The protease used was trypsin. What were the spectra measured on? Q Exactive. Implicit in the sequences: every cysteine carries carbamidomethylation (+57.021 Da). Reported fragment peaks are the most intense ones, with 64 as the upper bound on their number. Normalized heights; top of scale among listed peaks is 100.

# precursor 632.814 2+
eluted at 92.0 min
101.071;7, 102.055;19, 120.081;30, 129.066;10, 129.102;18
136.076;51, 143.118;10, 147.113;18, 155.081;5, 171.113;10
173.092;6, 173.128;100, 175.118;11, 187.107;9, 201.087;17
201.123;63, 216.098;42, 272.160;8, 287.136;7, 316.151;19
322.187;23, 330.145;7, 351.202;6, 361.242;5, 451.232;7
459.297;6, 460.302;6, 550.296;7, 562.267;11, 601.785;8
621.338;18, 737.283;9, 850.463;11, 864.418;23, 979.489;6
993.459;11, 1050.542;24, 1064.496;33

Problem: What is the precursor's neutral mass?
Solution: By the relation M = (m/z − 1.00728) × 2, M is 1263.613 Da.

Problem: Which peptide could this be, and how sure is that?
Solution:
1. SLAENEAVEFR: near certain, 99%

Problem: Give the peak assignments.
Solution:
173.128,a2
201.123,b2
1064.496,y9
120.081,Imm-F
322.187,y2
864.418,y7
102.055,Imm-E
621.338,y5
201.087,int(AE)
993.459,y8
175.118,y1
143.118,int(AV-28)
171.113,int(AV)
272.160,b3
451.232,y3
550.296,y4
173.092,int(AE-28)

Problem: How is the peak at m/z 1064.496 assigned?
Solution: The ion at m/z 1064.496 is y9, corresponding to the last 9 residues (AENEAVEFR), charge 1+.

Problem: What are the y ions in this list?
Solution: y1, y2, y3, y4, y5, y7, y8 and y9.

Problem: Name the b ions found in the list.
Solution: b2 and b3.